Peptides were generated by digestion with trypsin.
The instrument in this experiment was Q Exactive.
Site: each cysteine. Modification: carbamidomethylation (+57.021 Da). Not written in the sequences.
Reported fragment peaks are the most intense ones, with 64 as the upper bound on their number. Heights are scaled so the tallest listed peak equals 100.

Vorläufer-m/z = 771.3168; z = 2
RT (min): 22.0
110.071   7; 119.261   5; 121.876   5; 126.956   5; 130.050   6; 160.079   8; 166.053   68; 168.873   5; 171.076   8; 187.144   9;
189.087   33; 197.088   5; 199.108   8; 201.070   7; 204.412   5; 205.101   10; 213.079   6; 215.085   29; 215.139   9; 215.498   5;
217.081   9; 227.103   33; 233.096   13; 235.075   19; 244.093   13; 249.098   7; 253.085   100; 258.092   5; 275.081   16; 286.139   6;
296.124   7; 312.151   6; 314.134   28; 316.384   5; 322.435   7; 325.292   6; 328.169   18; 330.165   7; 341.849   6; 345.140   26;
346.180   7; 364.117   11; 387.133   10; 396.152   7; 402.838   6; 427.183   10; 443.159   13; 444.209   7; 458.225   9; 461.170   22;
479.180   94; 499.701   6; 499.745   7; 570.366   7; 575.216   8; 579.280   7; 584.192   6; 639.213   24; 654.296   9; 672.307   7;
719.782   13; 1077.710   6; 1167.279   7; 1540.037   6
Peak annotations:
166.053  y1 +M(+15.99)
253.085  y2 +S
479.180  y4 +PE
639.213  y5 +C
233.096  b2 +MT
346.180  b3 +I
189.087  y2-CH4SO
235.075  y2-H2O
364.117  y3-H2O
461.170  y4-H2O
575.216  y5-CH4SO
215.085  b2-H2O
328.169  b3-H2O
672.307  b6-H2O
205.101  a2
187.144  int TI-CO
199.108  int PE-CO
215.139  int TI
217.081  int TD
227.103  int PE
244.093  int DQ
258.092  int CP
275.081  int NC
296.124  int PES-H2O
314.134  int PES
330.165  int ITD
345.140  int TDQ
387.133  int CPE
444.209  int TDQV
458.225  int ITDQ
Match: MTITDQVNCPESM(+15.99), 99%
Modified residues: oxidation on M13
Theoretical neutral mass: 1540.6208 Da
Error: -1.1 ppm
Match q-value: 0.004
Neutral mass: 1540.619 Da